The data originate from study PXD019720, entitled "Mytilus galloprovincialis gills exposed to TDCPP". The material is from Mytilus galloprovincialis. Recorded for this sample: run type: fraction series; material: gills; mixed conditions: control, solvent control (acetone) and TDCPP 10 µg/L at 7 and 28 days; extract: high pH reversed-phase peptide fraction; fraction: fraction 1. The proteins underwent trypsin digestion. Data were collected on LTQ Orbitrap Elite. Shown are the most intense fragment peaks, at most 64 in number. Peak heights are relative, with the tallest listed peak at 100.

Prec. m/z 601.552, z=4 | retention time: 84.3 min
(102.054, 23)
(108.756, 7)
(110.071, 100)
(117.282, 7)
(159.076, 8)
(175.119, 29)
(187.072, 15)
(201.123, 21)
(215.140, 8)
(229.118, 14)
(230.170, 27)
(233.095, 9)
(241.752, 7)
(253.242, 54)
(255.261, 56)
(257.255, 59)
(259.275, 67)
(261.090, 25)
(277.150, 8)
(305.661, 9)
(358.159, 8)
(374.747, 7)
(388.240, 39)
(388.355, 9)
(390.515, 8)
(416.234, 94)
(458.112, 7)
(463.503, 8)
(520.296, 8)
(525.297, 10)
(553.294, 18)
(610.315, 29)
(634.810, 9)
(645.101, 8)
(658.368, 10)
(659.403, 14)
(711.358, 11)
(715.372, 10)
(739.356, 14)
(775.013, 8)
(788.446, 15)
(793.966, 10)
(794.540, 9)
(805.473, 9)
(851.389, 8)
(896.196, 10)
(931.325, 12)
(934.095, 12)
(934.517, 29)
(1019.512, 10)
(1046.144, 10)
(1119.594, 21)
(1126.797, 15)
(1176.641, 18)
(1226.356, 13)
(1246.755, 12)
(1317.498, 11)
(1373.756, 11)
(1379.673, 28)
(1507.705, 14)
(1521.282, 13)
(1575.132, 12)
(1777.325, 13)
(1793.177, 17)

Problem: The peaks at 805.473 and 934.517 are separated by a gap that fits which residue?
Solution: For a gap of 129.044, the match is glutamate (E), with residue mass 129.043.

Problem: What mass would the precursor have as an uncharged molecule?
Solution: Taking the proton mass 1.00728 off the m/z and then multiplying by 4 gives 2402.179 Da.

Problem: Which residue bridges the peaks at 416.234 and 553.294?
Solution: The distance between the peaks is 137.060, which fits the residue mass of histidine (H), 137.059.

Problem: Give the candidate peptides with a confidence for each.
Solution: [TMT6plex]-GEHGEEMEVELEESGK[TMT6plex]R
Assignment confidence: high, 99%

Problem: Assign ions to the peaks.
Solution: 175.119: y1, 805.473: y5, 934.517: y6, 1176.641: y8, 416.234: b2, 553.294: b3, 277.150: b3++, 610.315: b4, 305.661: b4++, 739.356: b5, 659.403: y4-NH3, 788.446: y5-NH3, 388.240: a2, 525.297: a3, 711.358: a5, 358.159: internal EVE, 102.054: E immonium, 110.071: H immonium, 230.170: intact tag